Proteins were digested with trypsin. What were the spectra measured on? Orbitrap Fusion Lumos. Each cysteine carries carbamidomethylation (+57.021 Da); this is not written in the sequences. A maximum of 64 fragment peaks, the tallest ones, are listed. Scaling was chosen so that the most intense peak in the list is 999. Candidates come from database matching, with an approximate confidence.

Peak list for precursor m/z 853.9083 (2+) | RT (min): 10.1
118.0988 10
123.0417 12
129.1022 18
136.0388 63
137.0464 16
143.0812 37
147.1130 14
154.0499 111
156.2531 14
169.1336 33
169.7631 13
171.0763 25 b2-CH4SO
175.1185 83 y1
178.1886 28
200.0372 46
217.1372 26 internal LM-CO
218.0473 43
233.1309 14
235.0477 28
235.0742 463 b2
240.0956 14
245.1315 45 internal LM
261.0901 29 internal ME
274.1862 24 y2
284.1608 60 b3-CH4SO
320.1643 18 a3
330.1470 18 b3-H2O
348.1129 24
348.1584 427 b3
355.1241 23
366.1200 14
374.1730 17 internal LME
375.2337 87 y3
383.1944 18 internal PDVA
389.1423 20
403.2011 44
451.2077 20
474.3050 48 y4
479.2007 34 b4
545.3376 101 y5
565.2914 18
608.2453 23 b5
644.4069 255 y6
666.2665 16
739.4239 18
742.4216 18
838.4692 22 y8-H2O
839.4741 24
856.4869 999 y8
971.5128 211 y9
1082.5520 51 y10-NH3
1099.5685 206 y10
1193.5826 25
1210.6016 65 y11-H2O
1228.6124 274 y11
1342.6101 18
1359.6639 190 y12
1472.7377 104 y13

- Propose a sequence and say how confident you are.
  SM[Oxidation]LMEQDPDVAVTVR
Match confidence: 99%

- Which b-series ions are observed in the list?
  b2, b3, b4 and b5.

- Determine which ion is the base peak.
  The peak at m/z 856.4869 is assigned to y8, which represents the last 8 residues (PDVAVTVR), charge 1+.

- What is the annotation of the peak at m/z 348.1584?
  Identity of m/z 348.1584: b3 - the first 3 residues (SML), charge 1+.